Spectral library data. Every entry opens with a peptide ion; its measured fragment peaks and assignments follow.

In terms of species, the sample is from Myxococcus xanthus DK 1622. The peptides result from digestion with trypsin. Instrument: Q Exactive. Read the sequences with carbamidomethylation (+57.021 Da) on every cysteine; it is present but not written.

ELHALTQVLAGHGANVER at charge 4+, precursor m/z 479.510
> 136.076=20
> 143.118=9
> 147.113=16
> 157.134=8
> 159.092=7
> 169.134=6
> 171.113=32
> 173.129=12
> 175.119=20 = y(1)
> 183.149=43
> 185.166=6
> 187.071=6
> 195.088=11
> 197.129=7
> 211.144=16
> 259.657=7
> 260.197=16
> 262.140=5
> 266.125=6 = AGH internal
> 300.156=7
> 315.173=7
> 362.182=11 = b(3)-H2O
> 371.230=10
> 379.205=6
> 380.193=13 = b(3)
> 389.239=14
> 391.699=30 = y(7)^2
> 402.691=14
> 420.209=18 = y(8)^2
> 433.218=12 = b(4)-H2O
> 451.228=13 = b(4)
> 455.728=31 = y(9)^2
> 483.270=9
> 488.309=10
> 503.265=7 = y(10)-H2O^2
> 512.270=26 = y(10)^2
> 516.244=6
> 546.306=6 = b(5)-H2O
> 560.778=7
> 561.804=10 = y(11)^2
> 564.314=10 = b(5)
> 573.325=10
> 574.328=15
> 588.310=6 = y(5)
> 596.337=6
> 617.322=9 = y(12)-NH3^2
> 623.341=6
> 645.331=45 = y(6)
> 647.350=11 = b(6)-H2O
> 658.414=28
> 665.369=6
> 675.372=7
> 698.354=12
> 710.392=7
> 745.407=8
> 746.411=24
> 758.368=6
> 775.409=8 = b(7)-H2O
> 787.456=27
> 793.421=8 = b(7)
> 839.412=10 = y(8)
> 844.477=100
> 859.496=12
> 910.445=9 = y(9)
Assignment confidence: high

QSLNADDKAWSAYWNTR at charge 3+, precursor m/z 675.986
> 143.118=16
> 147.113=28
> 157.134=37
> 159.091=66 = immonium W
> 171.077=19
> 171.149=17
> 173.129=86
> 175.119=52 = y(1)
> 185.129=40
> 197.128=45
> 198.087=16 = b(2)-H2O
> 199.071=17 = b(2)-NH3
> 199.181=18
> 200.103=17
> 200.139=18
> 201.123=37
> 215.139=100
> 216.098=16 = b(2)
> 225.123=22
> 226.119=34
> 228.134=37
> 242.149=24
> 243.131=26
> 246.155=25
> 251.122=51
> 279.116=34
> 298.140=20
> 327.203=27
> 350.154=39
> 354.168=18
> 359.240=18
> 390.211=21 = y(3)
> 425.263=16
> 443.263=71
> 463.219=18 = b(9)-H2O^2
> 576.292=53 = y(4)
> 633.332=28
> 642.362=25
> 649.338=21
> 732.392=27
> 739.353=57 = y(5)
> 740.366=27
> 756.465=16
> 788.388=18
> 803.427=38
> 810.387=41 = y(6)
> 887.456=18
> 895.515=18
> 897.420=94 = y(7)
> 931.485=32
> 938.440=20
> 939.441=31
> 953.544=66
> 986.492=16
> 995.489=22
> 1002.520=30
> 1024.600=16
> 1034.531=18
> 1052.520=23
> 1073.555=37
> 1083.499=58 = y(8)
> 1154.538=37 = y(9)
> 1155.526=19
> 1165.592=22
Assignment confidence: high